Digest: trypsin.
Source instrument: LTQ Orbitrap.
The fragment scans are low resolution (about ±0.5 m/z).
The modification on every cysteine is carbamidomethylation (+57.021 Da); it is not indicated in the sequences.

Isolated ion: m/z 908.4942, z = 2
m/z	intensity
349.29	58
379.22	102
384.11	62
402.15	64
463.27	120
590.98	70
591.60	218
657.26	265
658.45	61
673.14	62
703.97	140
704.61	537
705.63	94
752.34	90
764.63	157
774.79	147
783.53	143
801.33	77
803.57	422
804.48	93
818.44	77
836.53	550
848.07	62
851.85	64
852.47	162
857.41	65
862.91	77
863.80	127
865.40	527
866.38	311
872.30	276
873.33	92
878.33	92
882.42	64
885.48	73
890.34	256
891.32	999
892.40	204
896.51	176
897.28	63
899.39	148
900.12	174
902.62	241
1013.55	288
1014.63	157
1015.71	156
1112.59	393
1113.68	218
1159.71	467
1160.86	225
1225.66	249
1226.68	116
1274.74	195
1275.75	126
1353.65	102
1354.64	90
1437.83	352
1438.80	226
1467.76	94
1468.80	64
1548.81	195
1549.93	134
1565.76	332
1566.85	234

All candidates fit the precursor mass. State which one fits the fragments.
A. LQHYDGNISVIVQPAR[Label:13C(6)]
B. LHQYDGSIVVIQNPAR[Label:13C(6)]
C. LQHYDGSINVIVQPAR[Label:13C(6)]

B, that is, LHQYDGSIVVIQNPAR[Label:13C(6)]. The b and y ions that match come to 9 for A, 22 for B and 12 for C.

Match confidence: 0.99
Fragment ions:
y6+	704.61
y11+	1159.71
y7+	803.57
b10+	1112.59
y13+	1437.83
y14+	1565.76
b9+	1013.55
b5+	657.26
b11+	1225.66
y8+	902.62
y14+ 13C	1566.85
y13+ 13C	1438.80
y11+ 13C	1160.86
b10+ 13C	1113.68
y14-NH3+	1548.81
y12+	1274.74
b8-H2O+	896.51
b9+ 13C	1014.63
y9+	1015.71
precursor-H2O++	899.39
y14-NH3+ 13C	1549.93
y12+ 13C	1275.75
y4+	463.27
b11+ 13C	1226.68
b3+	379.22
b12+	1353.65
y6+ 13C	705.63
b13+	1467.76
y7+ 13C	804.48
b12+ 13C	1354.64
b7+	801.33
b15++	818.44
y8-NH3+	885.48
b13+ 13C	1468.80
y15++	851.85
b5+ 13C	658.45
y3+	349.29